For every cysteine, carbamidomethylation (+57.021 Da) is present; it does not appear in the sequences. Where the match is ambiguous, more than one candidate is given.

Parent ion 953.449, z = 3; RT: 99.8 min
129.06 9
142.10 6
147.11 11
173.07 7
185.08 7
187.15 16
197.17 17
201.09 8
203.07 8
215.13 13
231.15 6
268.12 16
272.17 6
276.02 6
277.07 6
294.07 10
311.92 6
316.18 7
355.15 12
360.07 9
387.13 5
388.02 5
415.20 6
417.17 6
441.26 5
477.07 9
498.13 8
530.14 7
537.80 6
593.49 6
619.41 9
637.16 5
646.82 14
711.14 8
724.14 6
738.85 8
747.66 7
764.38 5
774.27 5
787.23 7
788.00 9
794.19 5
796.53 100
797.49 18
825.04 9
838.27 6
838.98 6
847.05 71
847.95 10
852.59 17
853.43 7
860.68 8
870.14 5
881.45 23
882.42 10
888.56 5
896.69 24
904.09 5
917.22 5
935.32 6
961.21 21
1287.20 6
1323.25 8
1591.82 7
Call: ITAEDCTM[Oxidation]EVTPGAEIQDGRFNLFK
Confidence: confident, 99%
Theoretical neutral mass: 2857.3262 Da; Observed mass: 2857.325 Da
What each peak is:
147.11 → y1
294.07 → y2
881.45 → y7
441.26 → y7^2+
619.41 → y10^2+
1591.82 → y14
796.53 → y14^2+
847.05 → y15^2+
896.69 → y16^2+
961.21 → y17^2+
1287.20 → y22^2+
215.13 → b2
415.20 → b4
530.14 → b5
129.06 → y1-H2O
277.07 → y2-NH3
738.85 → y13-H2O^2+
852.59 → y22-H2O^3+
197.17 → b2-H2O
268.12 → b3-H2O
187.15 → a2
711.14 → b13^2+ or y12-NH3^2+
882.42 → y7 isotope

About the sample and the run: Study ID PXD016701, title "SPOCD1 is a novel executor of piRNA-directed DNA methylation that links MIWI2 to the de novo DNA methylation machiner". The sample was obtained from Mus musculus. The protease here was trypsin. Acquired on Orbitrap Fusion Lumos with HCD. MS2 resolution: low (0.5 m/z tolerance).